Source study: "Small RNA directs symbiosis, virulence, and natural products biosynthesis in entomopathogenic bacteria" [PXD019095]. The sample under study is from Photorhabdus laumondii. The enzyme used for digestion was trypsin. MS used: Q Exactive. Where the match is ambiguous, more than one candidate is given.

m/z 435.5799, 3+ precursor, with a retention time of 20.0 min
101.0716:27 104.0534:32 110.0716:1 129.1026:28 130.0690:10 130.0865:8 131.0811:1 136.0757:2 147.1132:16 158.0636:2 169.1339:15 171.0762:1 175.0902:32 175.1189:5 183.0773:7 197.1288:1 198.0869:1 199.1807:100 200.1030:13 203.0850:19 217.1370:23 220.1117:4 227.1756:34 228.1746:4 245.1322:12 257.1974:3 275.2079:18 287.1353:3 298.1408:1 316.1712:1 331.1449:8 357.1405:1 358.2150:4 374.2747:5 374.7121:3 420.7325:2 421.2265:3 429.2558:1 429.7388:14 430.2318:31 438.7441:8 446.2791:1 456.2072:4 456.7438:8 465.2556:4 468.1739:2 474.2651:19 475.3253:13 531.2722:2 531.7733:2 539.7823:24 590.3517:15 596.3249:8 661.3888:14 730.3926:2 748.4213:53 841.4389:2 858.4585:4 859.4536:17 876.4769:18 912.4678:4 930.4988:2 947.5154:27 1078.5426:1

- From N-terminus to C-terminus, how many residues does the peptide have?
  12 residues long.

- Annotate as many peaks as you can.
  101.07: Q immonium; 104.05: M immonium; 129.10: y1-H2O; 130.09: y1-NH3; 147.11: y1; 175.09: internal-MA-CO; 199.18: a2; 200.10: internal-AQ; 203.09: internal-MA; 217.14: internal-LM-CO; 227.18: b2; 228.17: internal-VK; 245.13: internal-LM; 257.20: y2-H2O; 275.21: y2; 287.14: internal-AQS; 316.17: internal-LMA; 331.14: internal-MAQ; 358.22: b3; 374.27: y3; 374.71: y7++; 429.26: b4; 429.74: y8-H2O++; 430.23: y8-NH3++; 438.74: y8++; 465.26: y9-H2O++; 474.27: y9++; 475.33: y4; 531.27: y10-NH3++; 531.77: y10-NH3++ 13C; 539.78: y10++; 590.35: y5; 596.32: y11++; 661.39: y6; 748.42: y7; 859.45: y8-NH3; 876.48: y8; 930.50: y9-NH3; 947.52: y9

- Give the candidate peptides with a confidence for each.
  LLMAQSADTVKK (very strong, 99%)

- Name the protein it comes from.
  Succinate-semialdehyde dehydrogenase (GPY51_03460, A0A6L9JMJ0), residues 242 to 253.